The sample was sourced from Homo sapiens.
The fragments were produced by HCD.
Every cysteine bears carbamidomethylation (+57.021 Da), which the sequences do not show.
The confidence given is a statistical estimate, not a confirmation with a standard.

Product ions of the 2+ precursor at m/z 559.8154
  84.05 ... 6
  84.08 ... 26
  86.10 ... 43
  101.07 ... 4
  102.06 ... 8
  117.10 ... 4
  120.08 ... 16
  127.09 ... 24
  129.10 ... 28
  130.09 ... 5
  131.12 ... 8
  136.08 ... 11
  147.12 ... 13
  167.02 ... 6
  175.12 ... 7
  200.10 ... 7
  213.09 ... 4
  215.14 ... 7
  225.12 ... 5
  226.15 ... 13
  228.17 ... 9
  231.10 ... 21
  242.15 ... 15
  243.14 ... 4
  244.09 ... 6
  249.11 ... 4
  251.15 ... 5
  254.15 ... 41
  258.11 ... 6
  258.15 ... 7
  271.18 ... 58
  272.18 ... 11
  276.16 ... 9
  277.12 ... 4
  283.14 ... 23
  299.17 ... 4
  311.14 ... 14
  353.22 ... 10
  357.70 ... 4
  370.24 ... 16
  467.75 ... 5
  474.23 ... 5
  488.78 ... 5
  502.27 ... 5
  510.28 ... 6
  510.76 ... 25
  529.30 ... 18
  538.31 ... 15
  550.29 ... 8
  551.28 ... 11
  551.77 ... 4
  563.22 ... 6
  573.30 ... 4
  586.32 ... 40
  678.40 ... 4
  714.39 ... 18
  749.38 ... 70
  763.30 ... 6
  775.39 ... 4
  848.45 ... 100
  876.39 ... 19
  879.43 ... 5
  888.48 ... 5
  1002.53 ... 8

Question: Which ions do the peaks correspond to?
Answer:
147.12 → y1 +K
529.30 → y5
586.32 → y6 +G
749.38 → y7 +Y
848.45 → y8 +V
488.78 → y9++ +K
271.18 → b2 +[Carbamyl]-VK
370.24 → b3 +V
130.09 → y1-NH3
258.15 → y2-H2O
254.15 → b2-NH3
353.22 → b3-NH3
573.30 → b5-NH3
228.17 → internal-KV
136.08 → immonium Y

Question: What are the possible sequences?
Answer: [Carbamyl]-VKVYGPGVEK
Reliability: very strong, 99%

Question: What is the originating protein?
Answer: Filamin-C (FLNC, Q14315), residues 767 to 776.

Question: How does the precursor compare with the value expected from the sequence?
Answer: Taking 559.8139 as the calculated m/z, the error equals +2.8 ppm.

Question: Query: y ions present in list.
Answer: y1, y5, y6, y7, y8 and y9.